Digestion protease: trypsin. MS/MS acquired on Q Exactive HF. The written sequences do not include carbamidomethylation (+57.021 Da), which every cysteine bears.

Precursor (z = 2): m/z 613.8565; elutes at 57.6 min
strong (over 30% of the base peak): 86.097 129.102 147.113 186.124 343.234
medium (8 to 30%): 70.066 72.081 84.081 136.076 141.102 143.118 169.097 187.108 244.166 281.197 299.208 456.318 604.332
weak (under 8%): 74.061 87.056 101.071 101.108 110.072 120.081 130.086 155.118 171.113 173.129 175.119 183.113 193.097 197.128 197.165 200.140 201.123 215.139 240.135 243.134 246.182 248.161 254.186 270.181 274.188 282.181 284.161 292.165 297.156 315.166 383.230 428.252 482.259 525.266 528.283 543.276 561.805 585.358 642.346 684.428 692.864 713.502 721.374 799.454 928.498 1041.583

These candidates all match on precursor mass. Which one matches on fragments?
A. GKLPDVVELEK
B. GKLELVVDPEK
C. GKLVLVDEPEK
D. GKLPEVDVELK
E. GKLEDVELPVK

Answer: E

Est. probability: 0.90
Ion assignments: P immonium (70.066), V immonium (72.081), K-NH3 immonium (84.081), L/I immonium (86.097), K immonium (101.108), y1-H2O (129.102), y1-NH3 (130.086), y1 (147.113), b2-NH3 (169.097), b2 (186.124), PV internal (197.128), LE-CO internal (215.139), LE internal (243.134), y2 (246.182), b3-H2O (281.197), b3-NH3 (282.181), b3 (299.208), y3 (343.234), b4 (428.252), y4 (456.318), b9-H2O^2+ (482.259), b5-H2O (525.266), b5 (543.276), y5 (585.358), b6 (642.346), y6 (684.428), y7 (799.454), y8 (928.498), y9 (1041.583)